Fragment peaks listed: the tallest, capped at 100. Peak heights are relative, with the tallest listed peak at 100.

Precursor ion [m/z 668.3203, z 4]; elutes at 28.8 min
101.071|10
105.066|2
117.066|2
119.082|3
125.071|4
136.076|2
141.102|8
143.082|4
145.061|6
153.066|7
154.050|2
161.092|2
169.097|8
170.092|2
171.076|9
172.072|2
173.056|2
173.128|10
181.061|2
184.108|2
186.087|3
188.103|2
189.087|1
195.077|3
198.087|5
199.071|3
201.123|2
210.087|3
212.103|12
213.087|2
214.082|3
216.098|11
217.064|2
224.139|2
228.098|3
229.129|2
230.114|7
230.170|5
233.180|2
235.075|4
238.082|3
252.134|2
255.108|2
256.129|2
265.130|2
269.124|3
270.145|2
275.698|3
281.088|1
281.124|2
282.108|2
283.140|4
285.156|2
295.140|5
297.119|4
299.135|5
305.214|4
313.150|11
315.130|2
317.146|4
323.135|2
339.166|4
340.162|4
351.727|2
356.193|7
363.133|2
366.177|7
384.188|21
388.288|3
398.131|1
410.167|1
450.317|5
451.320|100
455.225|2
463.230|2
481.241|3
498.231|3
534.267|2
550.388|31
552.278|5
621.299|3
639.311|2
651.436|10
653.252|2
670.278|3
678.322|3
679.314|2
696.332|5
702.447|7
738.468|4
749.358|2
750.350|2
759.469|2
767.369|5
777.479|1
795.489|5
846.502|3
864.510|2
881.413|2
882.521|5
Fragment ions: y1 +K[TMTpro] = 451.320, y2 +V = 550.388, y2(2+) = 275.698, y3 +T = 651.436, y4 +S = 738.468, y5 +G = 795.489, y6 +S = 882.521, b2 +AP = 169.097, b3 +N = 283.140, b4 +T = 384.188, b5 +P = 481.241, b6 +A = 552.278, b7 +S = 639.311, b8 +G = 696.332, b9 +A = 767.369, b10 +N = 881.413, y5-H2O = 777.479, y6-H2O = 864.510, b3-H2O = 265.130, b4-H2O = 366.177, b5-H2O = 463.230, b6-H2O = 534.267, b7-H2O = 621.299, b8-H2O = 678.322, b9-H2O = 749.358, a2 = 141.102, a4 = 356.193, internal SG-CO = 117.066, internal SG = 145.061, internal ST-CO = 161.092, internal ST-H2O = 171.076, internal NG = 172.072, internal GD = 173.056, internal TV-CO = 173.128, internal PN-CO = 184.108, internal AN = 186.087, internal NT-CO = 188.103, internal ST = 189.087, internal NT-H2O = 198.087, internal TV = 201.123, internal PN = 212.103, internal NT = 216.098, internal SM[Oxidation]-H2O = 217.064, internal QT = 230.114, internal SM[Oxidation] = 235.075, internal TPA-H2O = 252.134, internal PAS = 256.129, internal TPA = 270.145, internal PNT-H2O = 295.140, internal SQT-H2O = 299.135, internal PNT = 313.150, internal SQT = 317.146, internal M[Oxidation]SQ = 363.133, internal PASGAN = 498.231, Q immonium = 101.071, intact tag = 305.214
Peptide: APNTPASGANGDGSM[Oxidation]SQTQSGSTVK[TMTpro] [0.99]
Molecular formula: C100[13C]7H177N31[15N]2O44S
Theoretical neutral mass: 2669.2523 Da
Mass error: -0.1 ppm
Cleavages seen: 15 of 24
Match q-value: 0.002
Species: Achromobacter lyticus
Measured neutral mass: 2669.252 Da
Order not fixed by the main ion series: A1-P2, G11-Q19

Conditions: Material from Homo sapiens was analysed. Recorded for this sample: strain: PC3; fraction: 18. The peptides come from proteins digested with trypsin. The mass spectrometer used was Q Exactive, with HCD as the fragmentation method.